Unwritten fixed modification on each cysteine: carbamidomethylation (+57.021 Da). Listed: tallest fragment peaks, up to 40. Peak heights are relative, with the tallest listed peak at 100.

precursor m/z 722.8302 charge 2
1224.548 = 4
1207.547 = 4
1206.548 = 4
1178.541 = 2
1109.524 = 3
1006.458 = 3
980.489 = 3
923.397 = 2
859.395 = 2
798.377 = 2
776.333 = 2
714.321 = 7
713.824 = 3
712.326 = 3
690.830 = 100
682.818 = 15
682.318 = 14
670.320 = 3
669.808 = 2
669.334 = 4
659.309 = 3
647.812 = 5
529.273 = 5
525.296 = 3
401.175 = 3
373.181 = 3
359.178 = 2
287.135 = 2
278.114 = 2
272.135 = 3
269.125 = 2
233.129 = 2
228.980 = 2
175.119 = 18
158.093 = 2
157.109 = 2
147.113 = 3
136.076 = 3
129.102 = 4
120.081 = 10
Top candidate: RDEM[Oxidation]VEFFAER (near certain, 99%)
Modifications: oxidation on M4 | Elemental formula: C62H93N17O21S | Calculated monoisotopic mass: 1443.6453 Da | Explained intensity: 72% | Backbone bonds with an ion: 6 of 10 | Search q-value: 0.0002
Fragment ions: parent-CH4SO(2+) = 690.830, y1 = 175.119, immonium F = 120.081, parent-NH3(2+) = 714.321, y10-CH4SO = 1224.548, b10-CH4SO+i = 1207.547, y5 = 669.334, b10-CH4SO = 1206.548, b6-CH4SO = 712.326, b3 = 401.175, parent-H2O(2+) = 713.824, y9-CH4SO = 1109.524, b2 = 272.135, y8-CH4SO = 980.489, a3 = 373.181, b8-CH4SO = 1006.458, b7 = 923.397, y6 = 798.377, b7-CH4SO = 859.395, y2-NH3 = 287.135, y1-H2O = 157.109, y1-NH3 = 158.093

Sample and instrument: Conditions of this sample: organism: Metallosphaera javensis and Candidatus Micrarchaeota ARM-1; material: whole cells; treatment: co-culture with symbiont ARM-1. The digestion used trypsin. Recorded with HCD fragmentation (instrument: Orbitrap Exploris 480).